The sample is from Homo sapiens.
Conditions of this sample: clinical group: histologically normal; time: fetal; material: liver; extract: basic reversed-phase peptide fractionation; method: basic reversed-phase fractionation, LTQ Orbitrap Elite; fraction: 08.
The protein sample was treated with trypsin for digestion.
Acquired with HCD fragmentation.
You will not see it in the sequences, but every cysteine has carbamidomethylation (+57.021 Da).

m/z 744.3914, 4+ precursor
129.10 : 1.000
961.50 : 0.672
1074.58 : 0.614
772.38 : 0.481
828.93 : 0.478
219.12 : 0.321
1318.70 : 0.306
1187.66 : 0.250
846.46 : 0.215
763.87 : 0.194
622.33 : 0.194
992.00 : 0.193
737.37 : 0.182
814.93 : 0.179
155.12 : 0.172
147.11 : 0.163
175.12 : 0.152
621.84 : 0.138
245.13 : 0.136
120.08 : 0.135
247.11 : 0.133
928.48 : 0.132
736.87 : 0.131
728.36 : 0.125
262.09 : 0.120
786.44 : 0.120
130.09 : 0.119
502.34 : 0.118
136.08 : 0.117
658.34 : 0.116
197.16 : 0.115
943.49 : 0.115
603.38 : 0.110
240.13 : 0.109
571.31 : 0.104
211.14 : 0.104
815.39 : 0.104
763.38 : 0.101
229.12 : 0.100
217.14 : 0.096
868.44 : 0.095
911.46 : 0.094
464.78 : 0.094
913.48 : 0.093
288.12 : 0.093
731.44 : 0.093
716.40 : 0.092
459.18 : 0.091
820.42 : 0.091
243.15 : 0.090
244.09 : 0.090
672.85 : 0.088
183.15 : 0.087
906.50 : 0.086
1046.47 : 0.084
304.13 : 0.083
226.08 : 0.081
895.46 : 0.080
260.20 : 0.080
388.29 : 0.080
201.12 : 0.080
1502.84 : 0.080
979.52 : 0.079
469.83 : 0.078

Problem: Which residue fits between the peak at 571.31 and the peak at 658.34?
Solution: Difference 87.03, in line with serine (S) (residue mass 87.03).

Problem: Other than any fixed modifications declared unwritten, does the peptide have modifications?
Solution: None.

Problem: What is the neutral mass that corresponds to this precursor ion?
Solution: M = (m/z − 1.00728) × 4 = 2973.536 Da.

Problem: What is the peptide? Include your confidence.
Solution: KIEEASKAVENGSEALMILDDQTNKLK - 99%

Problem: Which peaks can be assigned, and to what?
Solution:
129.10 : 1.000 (y(1)-18)
961.50 : 0.672 (y(8))
1074.58 : 0.614 (y(9))
772.38 : 0.481 (b(15)(2+))
828.93 : 0.478 (b(16)(2+))
219.12 : 0.321 (?)
1318.70 : 0.306 (y(11))
1187.66 : 0.250 (y(10))
846.46 : 0.215 (y(7))
763.87 : 0.194 (b(15)-17(2+))
622.33 : 0.194 (?)
992.00 : 0.193 (?)
737.37 : 0.182 (b(14)(2+) M+1)
814.93 : 0.179 (?)
155.12 : 0.172 (?)
147.11 : 0.163 (y(1))
175.12 : 0.152 (?)
621.84 : 0.138 (?)
245.13 : 0.136 (internal LM)
120.08 : 0.135 (?)
247.11 : 0.133 (?)
928.48 : 0.132 (?)
736.87 : 0.131 (b(14)(2+))
728.36 : 0.125 (?)
262.09 : 0.120 (?)
786.44 : 0.120 (b(7))
130.09 : 0.119 (y(1)-17)
502.34 : 0.118 (y(4))
136.08 : 0.117 (?)
658.34 : 0.116 (b(6))
197.16 : 0.115 (?)
943.49 : 0.115 (b(26)(3+))
603.38 : 0.110 (y(5))
240.13 : 0.109 (?)
571.31 : 0.104 (b(5))
211.14 : 0.104 (?)
815.39 : 0.104 (?)
763.38 : 0.101 (b(15)-18(2+))
229.12 : 0.100 (internal VE)
217.14 : 0.096 (internal LM-28)
868.44 : 0.095 (?)
911.46 : 0.094 (?)
464.78 : 0.094 (?)
913.48 : 0.093 (?)
288.12 : 0.093 (internal EAS)
731.44 : 0.093 (y(6))
716.40 : 0.092 (y(12)(2+))
459.18 : 0.091 (internal DQTN)
820.42 : 0.091 (?)
243.15 : 0.090 (internal NK)
244.09 : 0.090 (internal EN)
672.85 : 0.088 (?)
183.15 : 0.087 (?)
906.50 : 0.086 (?)
1046.47 : 0.084 (?)
304.13 : 0.083 (?)
226.08 : 0.081 (internal EN-18)
895.46 : 0.080 (?)
260.20 : 0.080 (y(2))
388.29 : 0.080 (y(3))
201.12 : 0.080 (internal VE-28)
1502.84 : 0.080 (?)
979.52 : 0.079 (?)
469.83 : 0.078 (?)

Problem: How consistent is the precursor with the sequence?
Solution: The theoretical m/z is 744.3905, which gives an error of +1.2 ppm.

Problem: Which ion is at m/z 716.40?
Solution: That peak, m/z 716.40, is y(12)(2+): the last 12 residues (LMILDDQTNKLK), charge 2+.

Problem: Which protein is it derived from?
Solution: Disabled homolog 2 (DAB2, P98082), residues 181 to 207.

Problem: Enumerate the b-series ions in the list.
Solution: b5, b6, b7, b14, b15, b16 and b26.